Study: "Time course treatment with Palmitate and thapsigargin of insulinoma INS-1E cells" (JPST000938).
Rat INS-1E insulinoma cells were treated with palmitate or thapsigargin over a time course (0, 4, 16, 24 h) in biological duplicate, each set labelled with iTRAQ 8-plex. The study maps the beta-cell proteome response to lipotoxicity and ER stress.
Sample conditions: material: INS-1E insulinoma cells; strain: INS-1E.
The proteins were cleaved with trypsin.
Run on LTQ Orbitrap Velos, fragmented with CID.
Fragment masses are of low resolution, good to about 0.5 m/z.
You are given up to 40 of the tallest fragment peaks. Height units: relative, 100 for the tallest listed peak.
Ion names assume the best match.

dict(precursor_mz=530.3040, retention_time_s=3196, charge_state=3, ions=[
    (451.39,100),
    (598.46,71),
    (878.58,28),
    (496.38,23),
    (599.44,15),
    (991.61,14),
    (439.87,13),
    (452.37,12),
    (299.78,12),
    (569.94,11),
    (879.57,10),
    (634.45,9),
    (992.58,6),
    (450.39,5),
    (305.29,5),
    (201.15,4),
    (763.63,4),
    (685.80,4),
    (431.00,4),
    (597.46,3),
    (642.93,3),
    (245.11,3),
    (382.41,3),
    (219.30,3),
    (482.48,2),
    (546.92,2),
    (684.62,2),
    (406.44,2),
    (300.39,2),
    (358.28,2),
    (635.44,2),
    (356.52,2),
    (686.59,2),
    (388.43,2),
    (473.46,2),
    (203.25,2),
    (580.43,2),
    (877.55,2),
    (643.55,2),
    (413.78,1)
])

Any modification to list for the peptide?
Yes. Modification(s): an iTRAQ 8-plex tag on the N-terminus and an iTRAQ 8-plex tag on K8.

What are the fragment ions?
451.39 = y1, 598.46 = y2, 878.58 = b5, 496.38 = b6++, 599.44 = y2 isotope, 991.61 = b6, 439.87 = b5++, 452.37 = y1 isotope, 299.78 = y2++, 569.94 = b7++, 879.57 = b5 isotope, 634.45 = b3, 992.58 = b6 isotope, 763.63 = b4, 431.00 = b5-H2O++, 382.41 = b4++, 406.44 = b1, 635.44 = b3 isotope

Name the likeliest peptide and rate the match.
[+304.2054]-TDIEDLFK[+304.2054]
Probability correct: 0.99

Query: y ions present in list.
y1 and y2.

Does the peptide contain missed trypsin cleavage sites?
No.